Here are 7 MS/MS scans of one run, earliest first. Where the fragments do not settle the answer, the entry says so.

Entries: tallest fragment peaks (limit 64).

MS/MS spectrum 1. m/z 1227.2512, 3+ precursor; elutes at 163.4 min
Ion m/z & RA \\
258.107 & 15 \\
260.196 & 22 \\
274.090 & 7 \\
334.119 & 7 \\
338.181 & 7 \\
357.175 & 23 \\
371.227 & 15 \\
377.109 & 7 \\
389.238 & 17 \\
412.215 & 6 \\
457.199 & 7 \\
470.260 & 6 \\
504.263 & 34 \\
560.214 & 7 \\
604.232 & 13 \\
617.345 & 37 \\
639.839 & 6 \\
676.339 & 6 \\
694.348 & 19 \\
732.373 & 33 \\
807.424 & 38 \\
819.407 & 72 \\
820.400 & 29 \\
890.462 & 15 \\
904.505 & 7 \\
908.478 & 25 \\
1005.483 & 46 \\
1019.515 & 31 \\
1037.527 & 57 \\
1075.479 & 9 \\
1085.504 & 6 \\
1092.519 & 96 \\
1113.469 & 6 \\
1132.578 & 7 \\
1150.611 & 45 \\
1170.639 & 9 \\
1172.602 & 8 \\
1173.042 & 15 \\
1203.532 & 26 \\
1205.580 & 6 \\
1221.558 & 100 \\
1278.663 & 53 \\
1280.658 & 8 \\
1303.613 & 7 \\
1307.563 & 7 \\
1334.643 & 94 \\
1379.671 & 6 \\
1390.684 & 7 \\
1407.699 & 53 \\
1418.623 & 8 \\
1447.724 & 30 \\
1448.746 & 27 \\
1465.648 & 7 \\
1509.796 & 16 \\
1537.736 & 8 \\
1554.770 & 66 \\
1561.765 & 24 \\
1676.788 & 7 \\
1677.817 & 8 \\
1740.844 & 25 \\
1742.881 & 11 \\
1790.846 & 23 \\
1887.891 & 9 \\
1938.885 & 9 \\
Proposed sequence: IENISHLTELQEFWM[Oxidation]NDNLLESWSDLDELK picked at isotope +2 (confident)
Taxon: Mus musculus
Explained peaks: int(QE) = 258.107, y2 = 260.196, int(WM[Oxidation]) = 334.119, int(ISH) = 338.181, b3 = 357.175, y3-H2O = 371.227, int(M[Oxidation]ND) = 377.109, y3 = 389.238, int(NDNL) = 457.199, b4 = 470.260, y4 = 504.263, y5 = 617.345, b11^2 = 639.839, b6-H2O = 676.339, b6 = 694.348, y6 = 732.373, b7 = 807.424, y7 = 819.407, b8-H2O = 890.462, b8 = 908.478, y8 = 1005.483, b9-H2O = 1019.515, b9 = 1037.527, y9-NH3 = 1075.479, y9 = 1092.519, b10 = 1150.611, y10 = 1221.558, b11 = 1278.663, y11 = 1334.643, b12-NH3 = 1390.684, b12 = 1407.699, y12 = 1447.724, b13-NH3 = 1537.736, b13 = 1554.770, y13 = 1561.765, y14 = 1676.788, b14 = 1740.844, y15 = 1790.846, b15 = 1887.891

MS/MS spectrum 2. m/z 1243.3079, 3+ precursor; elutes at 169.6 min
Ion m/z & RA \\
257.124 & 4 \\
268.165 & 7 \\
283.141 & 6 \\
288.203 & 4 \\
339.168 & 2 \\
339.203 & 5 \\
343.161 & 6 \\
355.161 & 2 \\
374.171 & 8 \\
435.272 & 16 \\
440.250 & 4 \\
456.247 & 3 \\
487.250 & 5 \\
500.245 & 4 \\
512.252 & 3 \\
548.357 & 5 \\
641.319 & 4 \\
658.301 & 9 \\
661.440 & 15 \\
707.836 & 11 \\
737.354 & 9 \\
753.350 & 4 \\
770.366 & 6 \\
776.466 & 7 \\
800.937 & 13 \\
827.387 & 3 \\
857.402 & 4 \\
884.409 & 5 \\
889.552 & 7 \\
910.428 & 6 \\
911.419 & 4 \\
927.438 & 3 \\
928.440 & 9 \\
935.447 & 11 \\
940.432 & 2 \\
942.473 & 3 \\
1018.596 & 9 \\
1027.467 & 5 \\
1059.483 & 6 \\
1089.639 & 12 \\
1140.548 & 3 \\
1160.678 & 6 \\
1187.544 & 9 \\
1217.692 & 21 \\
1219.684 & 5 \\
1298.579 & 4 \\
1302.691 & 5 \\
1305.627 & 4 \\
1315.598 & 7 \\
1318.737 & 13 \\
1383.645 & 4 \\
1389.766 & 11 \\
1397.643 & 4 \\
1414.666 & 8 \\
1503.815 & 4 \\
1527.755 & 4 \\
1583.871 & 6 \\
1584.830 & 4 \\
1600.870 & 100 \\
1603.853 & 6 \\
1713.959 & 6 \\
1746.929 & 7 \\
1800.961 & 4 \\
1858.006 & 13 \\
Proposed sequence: PVAATNSESAMQQVLDNLGSLPNATGAAELDLIFLR picked at isotope +1 (confident)
Taxon: Mus musculus
Explained peaks: int(QQ) = 257.124, b3 = 268.165, int(PNA) = 283.141, y2 = 288.203, b4 = 339.203, int(LDN) = 343.161, y3 = 435.272, b5 = 440.250, int(QVLD) = 456.247, y4 = 548.357, b7 = 641.319, y5 = 661.440, b8-NH3 = 753.350, b8 = 770.366, y6 = 776.466, y15^2 = 800.937, b9 = 857.402, y7 = 889.552, b10-H2O = 910.428, b10-NH3 = 911.419, b10 = 928.440, y8 = 1018.596, b11 = 1059.483, y9 = 1089.639, y10 = 1160.678, b12 = 1187.544, y11 = 1217.692, b13-NH3 = 1298.579, b13 = 1315.598, y12 = 1318.737, y13 = 1389.766, b14-NH3 = 1397.643, b14 = 1414.666, y14 = 1503.815, b15 = 1527.755, y15 = 1600.870, y16 = 1713.959, y18 = 1858.006

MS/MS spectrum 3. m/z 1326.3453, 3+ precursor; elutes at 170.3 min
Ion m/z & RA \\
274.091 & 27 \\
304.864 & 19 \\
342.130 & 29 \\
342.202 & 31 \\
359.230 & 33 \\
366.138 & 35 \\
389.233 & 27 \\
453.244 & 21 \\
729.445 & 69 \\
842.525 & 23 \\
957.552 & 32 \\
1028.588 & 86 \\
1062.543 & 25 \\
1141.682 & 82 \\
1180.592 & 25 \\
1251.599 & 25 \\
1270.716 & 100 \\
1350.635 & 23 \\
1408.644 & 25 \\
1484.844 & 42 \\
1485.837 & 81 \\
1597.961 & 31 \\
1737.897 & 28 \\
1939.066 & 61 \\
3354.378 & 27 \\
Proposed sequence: LLDC[Carbamidomethyl]PQVQC[Carbamidomethyl]VHPYVAQQPDELTLELADILNILEK picked at isotope +2 (possible); else LLDC[Carbamidomethyl]PQVQC[Carbamidomethyl]VHPYVAQ[Deamidated]QPDELTLELADILNILEK picked at isotope +1 (unlikely); else LLDC[Carbamidomethyl]PQVQC[Carbamidomethyl]VHPYVAQQ[Deamidated]PDELTLELADILNILEK picked at isotope +1 (unlikely)
Explained peaks (best match): b3 = 342.202, y3 = 389.233, int(PQVQ) = 453.244, y6 = 729.445, y7 = 842.525, y8 = 957.552, y9 = 1028.588, y10 = 1141.682, y11 = 1270.716, b11 = 1350.635, b24-H2O^2 = 1408.644, y13 = 1484.844, y13 M+1 = 1485.837, y14 = 1597.961, y17 = 1939.066

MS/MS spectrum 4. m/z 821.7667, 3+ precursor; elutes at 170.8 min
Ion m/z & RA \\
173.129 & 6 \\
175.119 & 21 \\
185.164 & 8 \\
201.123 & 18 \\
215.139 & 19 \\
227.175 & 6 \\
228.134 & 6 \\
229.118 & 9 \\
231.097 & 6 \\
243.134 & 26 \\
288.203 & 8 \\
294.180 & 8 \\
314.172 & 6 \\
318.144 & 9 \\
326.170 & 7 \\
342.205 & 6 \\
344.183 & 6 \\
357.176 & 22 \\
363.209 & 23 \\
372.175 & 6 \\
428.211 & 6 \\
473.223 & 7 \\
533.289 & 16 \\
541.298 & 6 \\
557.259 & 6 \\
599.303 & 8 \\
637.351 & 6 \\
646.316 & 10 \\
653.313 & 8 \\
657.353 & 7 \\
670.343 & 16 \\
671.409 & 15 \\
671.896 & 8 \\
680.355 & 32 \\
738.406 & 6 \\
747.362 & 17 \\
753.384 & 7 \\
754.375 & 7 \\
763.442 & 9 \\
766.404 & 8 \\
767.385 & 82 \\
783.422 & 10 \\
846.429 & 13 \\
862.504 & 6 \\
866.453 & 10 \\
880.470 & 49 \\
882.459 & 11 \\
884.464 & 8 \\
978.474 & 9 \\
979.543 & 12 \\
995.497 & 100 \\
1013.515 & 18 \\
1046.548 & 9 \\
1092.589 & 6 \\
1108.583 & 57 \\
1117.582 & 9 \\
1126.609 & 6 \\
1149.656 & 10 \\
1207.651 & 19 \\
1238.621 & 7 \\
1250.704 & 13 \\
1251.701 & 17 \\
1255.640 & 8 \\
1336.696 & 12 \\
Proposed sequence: IENLEALTELEVLDISFNMLR picked at isotope +1 (confident)
Taxon: Mus musculus
Explained peaks: int(IS-CO) = 173.129, y1 = 175.119, int(IS) = 201.123, a2 = 215.139, int(NL) = 228.134, int(EV) = 229.118, int(TE) = 231.097, b2 = 243.134, y2 = 288.203, int(LEA) = 314.172, int(LTE-H2O) = 326.170, int(LEV) = 342.205, int(LTE) = 344.183, b3 = 357.176, int(ELE) = 372.175, int(NLEA) = 428.211, int(TELE) = 473.223, y4 = 533.289, b5 = 599.303, b6-NH3 = 653.313, b6 = 670.343, y5 = 680.355, b7-NH3 = 766.404, y6 = 767.385, b7 = 783.422, b8-H2O = 866.453, y7 = 880.470, b8 = 884.464, y8-NH3 = 978.474, y8 = 995.497, b9 = 1013.515, y9 = 1108.583, y10 = 1207.651, b11-NH3 = 1238.621, b11 = 1255.640, y11 = 1336.696

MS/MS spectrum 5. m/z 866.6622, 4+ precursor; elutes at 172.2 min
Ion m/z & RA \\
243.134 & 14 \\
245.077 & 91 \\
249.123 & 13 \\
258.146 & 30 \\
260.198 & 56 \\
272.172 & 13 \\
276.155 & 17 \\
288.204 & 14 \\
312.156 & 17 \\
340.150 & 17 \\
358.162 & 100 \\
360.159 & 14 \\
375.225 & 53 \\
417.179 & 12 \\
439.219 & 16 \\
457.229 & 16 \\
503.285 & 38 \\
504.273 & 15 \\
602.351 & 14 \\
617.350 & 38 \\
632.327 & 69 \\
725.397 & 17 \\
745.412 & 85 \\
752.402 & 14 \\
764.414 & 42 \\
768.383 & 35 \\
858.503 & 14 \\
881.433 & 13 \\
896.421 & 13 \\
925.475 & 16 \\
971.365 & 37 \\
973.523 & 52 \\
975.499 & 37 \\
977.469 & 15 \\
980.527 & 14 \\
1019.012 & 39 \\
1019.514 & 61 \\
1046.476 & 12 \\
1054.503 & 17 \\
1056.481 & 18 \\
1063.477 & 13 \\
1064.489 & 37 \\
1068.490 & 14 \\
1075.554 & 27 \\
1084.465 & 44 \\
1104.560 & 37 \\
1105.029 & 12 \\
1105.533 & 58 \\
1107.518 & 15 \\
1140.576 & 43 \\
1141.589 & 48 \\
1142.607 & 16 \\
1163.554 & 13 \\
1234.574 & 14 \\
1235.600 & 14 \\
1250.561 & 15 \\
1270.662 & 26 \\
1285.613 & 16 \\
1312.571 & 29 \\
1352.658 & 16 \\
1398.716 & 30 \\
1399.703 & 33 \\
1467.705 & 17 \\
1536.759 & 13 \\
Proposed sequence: EDLVSQGFTEFTIEDFHNTFMDLIEQVEK picked at isotope +2 (confident)
Taxon: Mus musculus
Explained peaks: int(IE) = 243.134, b2 = 245.077, int(FT) = 249.123, y2-H2O = 258.146, y2 = 276.155, b3-H2O = 340.150, b3 = 358.162, int(MDL) = 360.159, y3 = 375.225, b4-H2O = 439.219, b4 = 457.229, y4 = 503.285, y5 = 632.327, y6 = 745.412, y7 = 858.503, y8 = 973.523, b9 = 977.469, b18-H2O^2 = 1046.476, y17^2 = 1054.503, y9 = 1104.560, y18^2 = 1105.029, y18^2 M+1 = 1105.533, y20-NH3^2 = 1234.574, b13 = 1467.705

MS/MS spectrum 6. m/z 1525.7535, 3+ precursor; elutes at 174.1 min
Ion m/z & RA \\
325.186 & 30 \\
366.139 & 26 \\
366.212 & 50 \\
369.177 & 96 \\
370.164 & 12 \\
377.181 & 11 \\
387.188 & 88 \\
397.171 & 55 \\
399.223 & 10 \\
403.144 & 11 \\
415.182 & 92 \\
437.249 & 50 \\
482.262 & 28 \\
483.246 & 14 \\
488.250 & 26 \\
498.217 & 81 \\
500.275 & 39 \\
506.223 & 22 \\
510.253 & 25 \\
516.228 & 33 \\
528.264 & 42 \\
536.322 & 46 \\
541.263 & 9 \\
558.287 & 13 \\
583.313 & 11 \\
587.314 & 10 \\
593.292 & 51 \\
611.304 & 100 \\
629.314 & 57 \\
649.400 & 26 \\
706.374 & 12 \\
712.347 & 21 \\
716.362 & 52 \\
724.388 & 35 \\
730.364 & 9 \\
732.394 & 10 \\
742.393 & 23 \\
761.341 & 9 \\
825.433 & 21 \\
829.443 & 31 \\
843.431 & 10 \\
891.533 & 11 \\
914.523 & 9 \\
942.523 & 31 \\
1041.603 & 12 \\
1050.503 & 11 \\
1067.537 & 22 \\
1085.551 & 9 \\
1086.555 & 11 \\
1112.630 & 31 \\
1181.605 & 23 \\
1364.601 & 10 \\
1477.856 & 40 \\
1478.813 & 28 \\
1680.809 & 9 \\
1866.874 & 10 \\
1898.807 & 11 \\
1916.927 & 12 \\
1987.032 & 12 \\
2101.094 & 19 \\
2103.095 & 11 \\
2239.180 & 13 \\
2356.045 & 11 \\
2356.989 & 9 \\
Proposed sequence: EGDIITLTNQIDENWYEGMLHGQSGFFPINYVEILVALPH picked at isotope +2 (likely); else EGDIITLTNQIDEN[Deamidated]WYEGMLHGQSGFFPINYVEILVALPH picked at isotope +1 (unlikely)
Taxon: Mus musculus
Explained peaks (best match): int(PIN) = 325.186, y3 = 366.212, int(NYV) = 377.181, a4 = 387.188, b4-H2O = 397.171, int(GDII) = 399.223, b4 = 415.182, y4 = 437.249, int(PINY) = 488.250, int(NYVE) = 506.223, b5-H2O = 510.253, b5 = 528.264, y5 = 536.322, int(PINYV) = 587.314, b6-H2O = 611.304, b6 = 629.314, y6 = 649.400, int(PINYVE) = 716.362, b7-H2O = 724.388, b7 = 742.393, b8-H2O = 825.433, b8 = 843.431, y8 = 891.533, b10-H2O = 1067.537, b10 = 1085.551, b10 M+1 = 1086.555, b11-NH3 = 1181.605, b24-NH3^2 = 1364.601, y13 = 1477.856, y19 = 2101.094

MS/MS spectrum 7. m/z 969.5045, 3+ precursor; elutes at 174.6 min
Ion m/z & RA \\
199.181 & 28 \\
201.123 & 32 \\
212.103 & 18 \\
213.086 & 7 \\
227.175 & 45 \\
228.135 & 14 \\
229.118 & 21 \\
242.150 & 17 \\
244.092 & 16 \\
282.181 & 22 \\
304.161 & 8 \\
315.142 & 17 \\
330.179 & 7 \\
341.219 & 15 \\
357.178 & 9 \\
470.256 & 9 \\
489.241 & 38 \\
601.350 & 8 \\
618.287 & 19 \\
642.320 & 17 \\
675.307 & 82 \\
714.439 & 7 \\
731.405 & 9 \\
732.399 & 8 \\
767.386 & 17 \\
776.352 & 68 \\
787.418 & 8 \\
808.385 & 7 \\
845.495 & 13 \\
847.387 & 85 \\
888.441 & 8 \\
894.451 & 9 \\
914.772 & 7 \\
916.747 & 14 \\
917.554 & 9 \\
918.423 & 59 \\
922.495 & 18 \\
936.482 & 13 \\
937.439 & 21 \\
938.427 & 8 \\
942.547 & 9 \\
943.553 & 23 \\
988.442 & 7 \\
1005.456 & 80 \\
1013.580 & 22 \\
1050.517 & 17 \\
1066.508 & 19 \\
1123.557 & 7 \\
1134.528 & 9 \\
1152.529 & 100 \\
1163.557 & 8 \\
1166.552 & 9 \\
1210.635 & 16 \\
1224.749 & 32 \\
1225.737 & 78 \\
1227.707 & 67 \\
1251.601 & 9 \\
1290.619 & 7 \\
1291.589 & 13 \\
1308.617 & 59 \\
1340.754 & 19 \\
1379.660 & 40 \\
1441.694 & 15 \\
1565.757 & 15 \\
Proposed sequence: LLLSSSLVEAVDIWAGVFSAATGEGQER picked at isotope +1 (confident)
Taxon: Mus musculus
Explained peaks: a2 = 199.181, int(LS) = 201.123, b2 = 227.175, int(AGV) = 228.135, int(VE) = 229.118, int(GEG) = 244.092, y2 = 304.161, y4 = 489.241, b6 = 601.350, y5 = 618.287, y6 = 675.307, b7 = 714.439, y7 = 776.352, y8 = 847.387, y9 = 918.423, b9 = 942.547, b9 M+1 = 943.553, y10-NH3 = 988.442, y10 = 1005.456, b10 = 1013.580, y11-H2O = 1134.528, y11 = 1152.529, y12 = 1251.601, y13-H2O = 1290.619, y13-NH3 = 1291.589, y13 = 1308.617, b13 = 1340.754, y14 = 1379.660, y15 = 1565.757

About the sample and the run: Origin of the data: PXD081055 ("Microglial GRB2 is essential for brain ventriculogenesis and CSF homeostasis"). The biological material was derived from Mus musculus. Recorded for this sample: material: whole brain; genotype: wild type (Grb2 fl/fl control). The proteins were cleaved with trypsin. Fragmentation: HCD; instrument: Q Exactive Plus.